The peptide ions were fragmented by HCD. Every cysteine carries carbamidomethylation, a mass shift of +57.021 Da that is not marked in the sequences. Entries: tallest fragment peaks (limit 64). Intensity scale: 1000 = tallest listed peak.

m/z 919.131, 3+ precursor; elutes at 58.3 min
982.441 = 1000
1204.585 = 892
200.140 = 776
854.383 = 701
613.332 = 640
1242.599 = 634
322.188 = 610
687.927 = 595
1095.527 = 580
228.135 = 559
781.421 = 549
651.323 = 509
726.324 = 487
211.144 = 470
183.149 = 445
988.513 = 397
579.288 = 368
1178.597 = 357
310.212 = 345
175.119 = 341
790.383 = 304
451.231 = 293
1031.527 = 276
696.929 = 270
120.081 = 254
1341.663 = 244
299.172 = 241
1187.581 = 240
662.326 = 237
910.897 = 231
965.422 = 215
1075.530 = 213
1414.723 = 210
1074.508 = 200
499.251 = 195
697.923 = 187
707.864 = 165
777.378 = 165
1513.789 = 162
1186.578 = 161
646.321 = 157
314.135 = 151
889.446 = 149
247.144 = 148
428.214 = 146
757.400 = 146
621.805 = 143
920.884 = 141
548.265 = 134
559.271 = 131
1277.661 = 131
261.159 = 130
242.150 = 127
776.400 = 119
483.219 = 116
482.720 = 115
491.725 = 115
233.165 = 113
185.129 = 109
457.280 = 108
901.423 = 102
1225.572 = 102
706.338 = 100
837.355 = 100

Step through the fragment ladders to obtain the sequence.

Since the precursor at m/z 919.131 has charge 3+, its neutral mass is 2754.371 Da.

Reading the y ions from the C-terminus, with water plus a proton (19.018) as the start:
y1 175.119: +156.101 = R
y2 322.188: +147.069 = F
y3 451.231: +129.043 = E
y4 579.288: +128.057 = Q
y5 726.324: +147.036 = M(+15.99)
y6 854.383: +128.059 = Q
y7 982.441: +128.058 = Q
y8 1095.527: +113.086 = L/I
y9 1242.599: +147.072 = F
y10 1341.663: +99.064 = V
What is left from the last y ion to MH+: 1413.72 = an unread stretch

The b series goes from the N-terminus, and its starting value is a proton (1.007):
b2 228.135: +227.128 = possibly A + R, or L/I + N, or Q + V
b3 299.172: +71.037 = A
b4 428.214: +129.042 = E
b5 499.251: +71.037 = A
b6 646.321: +147.070 = F
b8 889.446: +243.125 = possibly D + K, or R + S
b9 988.513: +99.067 = V
b11 1204.585: +216.072 = possibly D + T, or E + S
b13 1414.723: +210.138 = possibly L/I + P
b14 1513.789: +99.066 = V

Together the steps give [227.128 Da]AEAF[243.125 Da]V[216.072 Da][210.138 Da]VFLQQM[Oxidation]QEFR, with each open stretch written as its mass. L stands for leucine or isoleucine, which have the same mass.

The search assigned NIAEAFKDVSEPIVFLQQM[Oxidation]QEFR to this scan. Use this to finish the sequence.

Gap 227.128 -> NI (227.127)
Gap 243.125 -> KD (243.122)
Gap 216.072 -> SE (216.075)
Gap 210.138 -> PI (210.137)
Whole peptide: calculated 2754.369 Da, measured 2754.371.

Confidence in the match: 0.99
Peaks accounted for:
| m/z | ion |
|---|---|
| 982.441 | y7 |
| 1204.585 | b11 |
| 200.140 | a2 |
| 854.383 | y6 |
| 1242.599 | y9 |
| 322.188 | y2 |
| 1095.527 | y8 |
| 228.135 | b2 |
| 651.323 | b12^2 |
| 726.324 | y5 |
| 211.144 | internal-PI |
| 183.149 | internal-PI-CO |
| 988.513 | b9 |
| 579.288 | y4 |
| 1178.597 | y9-CH4SO |
| 310.212 | internal-PIV |
| 175.119 | y1 |
| 790.383 | y6-CH4SO |
| 451.231 | y3 |
| 1031.527 | y8-CH4SO |
| 120.081 | F immonium |
| 1341.663 | y10 |
| 299.172 | b3 |
| 662.326 | y10-H2O^2 |
| 965.422 | y7-NH3 |
| 1414.723 | b13 |
| 499.251 | b5 |
| 707.864 | b13^2 |
| 1513.789 | b14 |
| 1186.578 | b11-H2O |
| 646.321 | b6 |
| 314.135 | internal-SEP |
| 889.446 | b8 |
| 247.144 | internal-VF |
| 428.214 | b4 |
| 757.400 | b14^2 |
| 621.805 | y9^2 |
| 548.265 | y8^2 |
| 1277.661 | y10-CH4SO |
| 261.159 | internal-FL |
| 242.150 | internal-LQ |
| 776.400 | y12^2 |
| 483.219 | y7-H2O^2+i |
| 482.720 | y7-H2O^2 |
| 491.725 | y7^2 |
| 233.165 | internal-FL-CO |
| 185.129 | internal-IA |
| 457.280 | internal-PIVF |
| 1225.572 | y9-NH3 |
| 837.355 | y6-NH3 |